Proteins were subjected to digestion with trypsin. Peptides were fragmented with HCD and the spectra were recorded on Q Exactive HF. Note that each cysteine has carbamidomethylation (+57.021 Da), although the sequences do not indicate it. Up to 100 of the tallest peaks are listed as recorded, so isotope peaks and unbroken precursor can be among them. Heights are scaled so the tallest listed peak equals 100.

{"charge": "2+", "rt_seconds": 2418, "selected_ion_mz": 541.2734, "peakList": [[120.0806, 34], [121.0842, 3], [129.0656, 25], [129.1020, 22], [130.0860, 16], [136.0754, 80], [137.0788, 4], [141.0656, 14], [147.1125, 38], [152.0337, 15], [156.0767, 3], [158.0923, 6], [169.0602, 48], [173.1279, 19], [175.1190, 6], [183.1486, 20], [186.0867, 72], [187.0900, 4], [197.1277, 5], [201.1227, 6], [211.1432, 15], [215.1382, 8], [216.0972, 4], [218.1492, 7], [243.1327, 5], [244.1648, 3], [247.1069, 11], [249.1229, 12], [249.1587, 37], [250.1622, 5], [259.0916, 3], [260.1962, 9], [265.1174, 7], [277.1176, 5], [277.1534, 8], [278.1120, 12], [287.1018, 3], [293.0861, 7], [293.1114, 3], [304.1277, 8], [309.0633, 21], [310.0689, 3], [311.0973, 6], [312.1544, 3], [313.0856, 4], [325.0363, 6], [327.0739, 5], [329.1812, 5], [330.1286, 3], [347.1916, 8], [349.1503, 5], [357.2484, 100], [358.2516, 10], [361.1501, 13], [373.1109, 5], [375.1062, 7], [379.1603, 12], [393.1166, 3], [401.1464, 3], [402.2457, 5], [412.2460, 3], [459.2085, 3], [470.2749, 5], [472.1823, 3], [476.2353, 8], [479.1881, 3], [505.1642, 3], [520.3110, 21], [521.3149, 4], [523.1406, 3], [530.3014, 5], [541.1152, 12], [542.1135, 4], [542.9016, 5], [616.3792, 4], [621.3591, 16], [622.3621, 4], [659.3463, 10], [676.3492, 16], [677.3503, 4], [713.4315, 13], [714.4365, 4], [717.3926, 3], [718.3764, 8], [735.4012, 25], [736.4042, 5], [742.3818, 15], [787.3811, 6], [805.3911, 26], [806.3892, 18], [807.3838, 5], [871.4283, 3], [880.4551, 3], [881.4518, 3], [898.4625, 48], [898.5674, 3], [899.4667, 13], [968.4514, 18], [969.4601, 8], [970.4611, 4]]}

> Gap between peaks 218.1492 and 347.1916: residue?
Delta = 129.0424; match: glutamate (E) (residue mass 129.0426).

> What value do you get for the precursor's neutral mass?
The value is 1080.532 Da, the product of (m/z − 1.00728) and 2.

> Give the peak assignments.
147.11 [y1], 218.15 [y2], 347.19 [y3], 476.24 [y4], 676.35 [y6], 805.39 [y7], 968.45 [y8], 277.15 [b2], 129.10 [y1-H2O], 130.09 [y1-NH3], 201.12 [y2-NH3], 329.18 [y3-H2O], 459.21 [y4-NH3], 787.38 [y7-H2O], 249.16 [a2], 330.13 [internal EEA], 136.08 [Y immonium], 137.08 [Y immonium 13C], 250.16 [a2 13C], 677.35 [y6 13C], 806.39 [y7 13C], 969.46 [y8 13C], 970.46 [y8 13C2]

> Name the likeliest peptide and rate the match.
IYESIEEAK
ID confidence: firm
Alternative assignments: none found

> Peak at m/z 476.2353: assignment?
m/z 476.2353 is assigned as y4, that is, the last 4 residues (EEAK), charge 1+.

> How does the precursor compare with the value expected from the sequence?
Taking 541.2742 as the calculated m/z, the error equals -1.5 ppm.